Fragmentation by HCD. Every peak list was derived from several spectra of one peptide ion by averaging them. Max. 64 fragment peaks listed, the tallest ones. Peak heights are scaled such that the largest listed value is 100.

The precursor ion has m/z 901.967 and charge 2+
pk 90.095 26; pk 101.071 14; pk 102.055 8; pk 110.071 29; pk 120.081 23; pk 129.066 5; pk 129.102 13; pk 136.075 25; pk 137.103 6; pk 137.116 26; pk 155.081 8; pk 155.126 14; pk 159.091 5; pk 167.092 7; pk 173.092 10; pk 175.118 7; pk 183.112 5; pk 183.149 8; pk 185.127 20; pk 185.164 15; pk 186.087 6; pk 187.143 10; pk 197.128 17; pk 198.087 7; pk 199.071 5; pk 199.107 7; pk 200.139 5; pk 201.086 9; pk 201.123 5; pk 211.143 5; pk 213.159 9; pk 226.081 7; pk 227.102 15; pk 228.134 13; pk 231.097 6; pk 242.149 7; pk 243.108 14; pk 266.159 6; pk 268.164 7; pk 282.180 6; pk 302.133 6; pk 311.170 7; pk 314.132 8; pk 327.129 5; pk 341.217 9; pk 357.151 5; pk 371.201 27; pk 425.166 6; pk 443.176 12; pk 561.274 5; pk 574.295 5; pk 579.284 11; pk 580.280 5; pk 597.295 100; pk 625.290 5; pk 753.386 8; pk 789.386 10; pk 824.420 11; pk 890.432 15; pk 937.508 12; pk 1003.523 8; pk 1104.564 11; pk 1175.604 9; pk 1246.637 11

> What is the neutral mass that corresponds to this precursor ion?
1801.919 Da, from (m/z − 1.00728) × 2.

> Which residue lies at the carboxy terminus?
R, that is, arginine.

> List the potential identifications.
- VLNTEAATLTSQFNQR[Label:13C(6)15N(4)] (0.99)

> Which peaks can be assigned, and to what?
120.081 F immonium | 185.127 y1+ | 890.432 y7+ | 185.164 a2+ | 101.071 Q immonium | 1246.637 y11+ | 1104.564 y9+ | 789.386 y6+ | 213.159 b2+ | 1175.604 y10+ | 1003.523 y8+ | 102.055 E immonium | 574.295 y4+

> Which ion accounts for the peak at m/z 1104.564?
Assignment for m/z 1104.564: y9+, i.e. the last 9 residues (TLTSQFNQR), charge 1+.

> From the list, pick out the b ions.
b2.

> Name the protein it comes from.
Dipeptidyl carboxypeptidase (dcp, P24171), residues 160 to 175.

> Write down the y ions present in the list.
y1, y4, y6, y7, y8, y9, y10 and y11.